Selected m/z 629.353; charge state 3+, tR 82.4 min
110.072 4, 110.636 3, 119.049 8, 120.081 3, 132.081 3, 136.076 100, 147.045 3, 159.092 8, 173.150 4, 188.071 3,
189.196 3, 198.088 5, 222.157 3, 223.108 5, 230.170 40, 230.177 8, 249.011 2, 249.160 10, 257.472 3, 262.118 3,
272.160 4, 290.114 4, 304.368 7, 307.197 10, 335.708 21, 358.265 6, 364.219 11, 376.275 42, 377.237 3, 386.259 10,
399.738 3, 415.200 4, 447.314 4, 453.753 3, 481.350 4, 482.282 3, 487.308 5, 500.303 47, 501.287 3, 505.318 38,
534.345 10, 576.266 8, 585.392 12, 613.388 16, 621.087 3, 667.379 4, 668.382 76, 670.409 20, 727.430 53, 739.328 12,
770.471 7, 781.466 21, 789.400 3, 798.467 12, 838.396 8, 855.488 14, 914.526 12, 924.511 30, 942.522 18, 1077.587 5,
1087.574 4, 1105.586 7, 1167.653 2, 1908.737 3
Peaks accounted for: [(376.275, "y1 +K[+229.1629]"), (505.318, "y2 +E"), (668.382, "y3 +Y"), (781.466, "y4 +I"), (386.259, "b2 +[+229.1629]-GV"), (500.303, "b3 +N"), (613.388, "b4 +I"), (670.409, "b5 +G"), (727.430, "b6 +G"), (798.467, "b7 +A"), (855.488, "b8 +G"), (942.522, "b9 +S"), (1105.586, "b10 +Y"), (487.308, "y2-18"), (924.511, "b9-18"), (1087.574, "b10-18"), (358.265, "a2"), (585.392, "a4"), (770.471, "a7"), (914.526, "a9"), (1077.587, "a10"), (136.076, "Imm-Y"), (230.170, "cleaved tag")]
ID: [+229.1629]-GVNIGGAGSYIYEK[+229.1629]
Probability: 0.99
Mods: a TMT 6/10/11-plex tag on the N-terminus and a TMT 6/10/11-plex tag on K14 | Formula: C80[13C]8H138N18[15N]2O25 | Calculated monoisotopic mass: 1885.0351 Da | Share of listed intensity explained: 73% | Bonds covered: 12 of 13 | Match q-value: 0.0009 | Source protein: Cysteine-rich protein 2 (CRIP2, P52943) | Residues: 66-79 | Species: Homo sapiens | Stretches of unproven order: G1-V2

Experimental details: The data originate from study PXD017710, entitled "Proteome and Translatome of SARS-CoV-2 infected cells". This sample is of Homo sapiens origin. Sample conditions: run type: fraction series; material: cells; fraction: 5. The peptides come from proteins digested with trypsin. Setup: Q Exactive HF, HCD.